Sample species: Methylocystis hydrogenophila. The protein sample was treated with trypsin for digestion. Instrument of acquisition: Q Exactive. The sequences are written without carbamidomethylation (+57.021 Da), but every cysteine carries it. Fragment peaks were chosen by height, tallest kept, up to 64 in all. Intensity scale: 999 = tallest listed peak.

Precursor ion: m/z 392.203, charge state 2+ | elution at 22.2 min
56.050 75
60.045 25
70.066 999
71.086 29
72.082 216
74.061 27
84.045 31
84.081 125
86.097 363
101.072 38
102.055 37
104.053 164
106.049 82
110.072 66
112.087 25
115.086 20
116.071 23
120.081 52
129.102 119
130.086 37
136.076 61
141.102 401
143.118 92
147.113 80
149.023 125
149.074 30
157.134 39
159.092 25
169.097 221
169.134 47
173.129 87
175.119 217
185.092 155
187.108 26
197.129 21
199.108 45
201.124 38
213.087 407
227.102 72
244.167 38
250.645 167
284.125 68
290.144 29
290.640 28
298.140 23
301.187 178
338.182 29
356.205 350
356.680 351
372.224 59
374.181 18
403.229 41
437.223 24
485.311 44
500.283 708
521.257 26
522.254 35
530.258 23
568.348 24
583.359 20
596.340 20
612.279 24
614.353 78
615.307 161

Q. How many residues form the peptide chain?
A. It contains 7 residues.

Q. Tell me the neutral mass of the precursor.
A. Result 782.391 Da; calc: (m/z − 1.00728) × 2.

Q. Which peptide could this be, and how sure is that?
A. APDPIDR
Reliability: 99%

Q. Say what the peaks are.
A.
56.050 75 n/a
60.045 25 n/a
70.066 999 immonium P
71.086 29 n/a
72.082 216 n/a
74.061 27 n/a
84.045 31 n/a
84.081 125 n/a
86.097 363 immonium L/I
101.072 38 n/a
102.055 37 n/a
104.053 164 n/a
106.049 82 n/a
110.072 66 n/a
112.087 25 immonium R-NH3
115.086 20 n/a
116.071 23 n/a
120.081 52 n/a
129.102 119 n/a
130.086 37 n/a
136.076 61 n/a
141.102 401 a2
143.118 92 n/a
147.113 80 n/a
149.023 125 n/a
149.074 30 n/a
157.134 39 n/a
159.092 25 n/a
169.097 221 b2
169.134 47 n/a
173.129 87 n/a
175.119 217 y1
185.092 155 internal PD-CO
187.108 26 n/a
197.129 21 n/a
199.108 45 n/a
201.124 38 n/a
213.087 407 internal PD
227.102 72 n/a
244.167 38 n/a
250.645 167 y4++
284.125 68 b3
290.144 29 y2
290.640 28 n/a
298.140 23 n/a
301.187 178 n/a
338.182 29 n/a
356.205 350 n/a
356.680 351 y6++
372.224 59 n/a
374.181 18 n/a
403.229 41 y3
437.223 24 n/a
485.311 44 n/a
500.283 708 y4
521.257 26 n/a
522.254 35 n/a
530.258 23 n/a
568.348 24 n/a
583.359 20 n/a
596.340 20 n/a
612.279 24 n/a
614.353 78 n/a
615.307 161 y5